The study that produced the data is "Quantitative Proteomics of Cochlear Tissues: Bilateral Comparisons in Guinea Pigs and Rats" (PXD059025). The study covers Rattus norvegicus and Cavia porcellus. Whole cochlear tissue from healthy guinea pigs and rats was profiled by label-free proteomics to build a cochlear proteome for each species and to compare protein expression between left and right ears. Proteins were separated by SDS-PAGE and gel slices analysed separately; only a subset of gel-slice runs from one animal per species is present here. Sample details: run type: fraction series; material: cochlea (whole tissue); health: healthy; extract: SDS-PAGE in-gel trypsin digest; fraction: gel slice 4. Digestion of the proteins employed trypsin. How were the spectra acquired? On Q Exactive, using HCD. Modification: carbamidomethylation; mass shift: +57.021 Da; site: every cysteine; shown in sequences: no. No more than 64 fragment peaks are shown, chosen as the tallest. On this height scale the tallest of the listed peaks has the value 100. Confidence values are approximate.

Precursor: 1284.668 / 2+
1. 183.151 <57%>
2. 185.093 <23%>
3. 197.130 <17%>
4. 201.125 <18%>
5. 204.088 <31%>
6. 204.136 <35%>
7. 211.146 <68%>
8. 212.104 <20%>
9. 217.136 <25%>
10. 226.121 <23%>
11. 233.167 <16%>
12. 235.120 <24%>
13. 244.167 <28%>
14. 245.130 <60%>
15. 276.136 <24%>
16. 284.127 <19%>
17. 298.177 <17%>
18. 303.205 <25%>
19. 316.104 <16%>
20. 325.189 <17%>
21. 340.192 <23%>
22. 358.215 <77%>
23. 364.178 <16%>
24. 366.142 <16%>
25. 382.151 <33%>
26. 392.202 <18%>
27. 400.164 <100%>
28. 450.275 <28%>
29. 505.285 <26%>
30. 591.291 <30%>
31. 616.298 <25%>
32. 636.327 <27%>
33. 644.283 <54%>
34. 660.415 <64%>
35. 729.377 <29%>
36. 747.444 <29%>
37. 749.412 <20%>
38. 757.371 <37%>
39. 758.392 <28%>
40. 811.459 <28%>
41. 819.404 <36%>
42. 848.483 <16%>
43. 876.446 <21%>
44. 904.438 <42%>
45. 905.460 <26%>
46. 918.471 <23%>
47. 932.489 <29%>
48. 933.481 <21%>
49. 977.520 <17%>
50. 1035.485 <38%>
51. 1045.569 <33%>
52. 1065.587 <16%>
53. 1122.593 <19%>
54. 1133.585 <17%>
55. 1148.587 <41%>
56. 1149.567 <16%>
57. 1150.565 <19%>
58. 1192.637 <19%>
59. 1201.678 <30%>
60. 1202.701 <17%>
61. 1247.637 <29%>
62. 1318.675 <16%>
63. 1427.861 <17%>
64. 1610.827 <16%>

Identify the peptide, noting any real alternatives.
FDHPFIFMIVESETQSPLFVGK
ID confidence: 99%

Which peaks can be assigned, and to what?
400.164 [b3] | 358.215 [int PFI] | 660.415 [y6] | 644.283 [b5] | 904.438 [b7] | 1035.485 [b8] | 757.371 [b6] | 204.136 [y2] | 382.151 [b3-H2O] | 747.444 [y7] | 1247.637 [b10] | 729.377 [a6] | 450.275 [y4] | 636.327 [int PFIFM] | 505.285 [int PFIF] | 303.205 [y3] | 876.446 [a7] | 749.412 [int PFIFMI] | 1192.637 [y11] | 392.202 [int IFM] | 298.177 [int SPL]